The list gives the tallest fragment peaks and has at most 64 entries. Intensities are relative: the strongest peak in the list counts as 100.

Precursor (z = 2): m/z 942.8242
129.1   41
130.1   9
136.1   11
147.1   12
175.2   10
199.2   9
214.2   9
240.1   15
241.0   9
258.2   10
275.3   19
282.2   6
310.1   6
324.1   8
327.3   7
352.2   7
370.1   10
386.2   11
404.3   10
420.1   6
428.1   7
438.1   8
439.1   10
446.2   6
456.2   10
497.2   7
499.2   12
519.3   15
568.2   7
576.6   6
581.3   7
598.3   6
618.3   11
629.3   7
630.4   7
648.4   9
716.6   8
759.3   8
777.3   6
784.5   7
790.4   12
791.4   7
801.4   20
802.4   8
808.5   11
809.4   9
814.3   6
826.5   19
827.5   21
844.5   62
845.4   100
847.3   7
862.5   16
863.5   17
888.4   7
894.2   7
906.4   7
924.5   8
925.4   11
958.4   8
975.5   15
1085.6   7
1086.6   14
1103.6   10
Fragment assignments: y1 = 147.1 | y2 = 275.3 | y3 = 404.3 | y4 = 519.3 | y5 = 648.4 | y6 = 777.3 | y7 = 906.4 | y1-H2O = 129.1 | y2-NH3 = 258.2 | y3-H2O = 386.2 | y5-H2O = 630.4 | y7-H2O = 888.4 | y8-H3PO4 = 975.5 | y9-H3PO4 = 1103.6 | y13-H3PO4 2+ = 808.5 | b5-H3PO4 = 370.1
Potential peptides: {"GGGS(+79.97)ESEQS(+79.97)EEEDEKK": "65%", "GGGSES(+79.97)EQS(+79.97)EEEDEKK": "15%", "GGGS(+79.97)ES(+79.97)EQSEEEDEKK": "15%"}
The doubt is over which residue is modified.
Protein: AP-3 complex subunit beta-2 (Ap3b2, Q9JME5) | Protein positions: 728-743 | Taxon: Mus musculus | Measured neutral mass: 1883.634 Da

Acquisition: organism=Mus musculus. Acquisition instrument: Orbitrap Fusion Lumos. Fragment masses are of low resolution, good to about 0.5 m/z.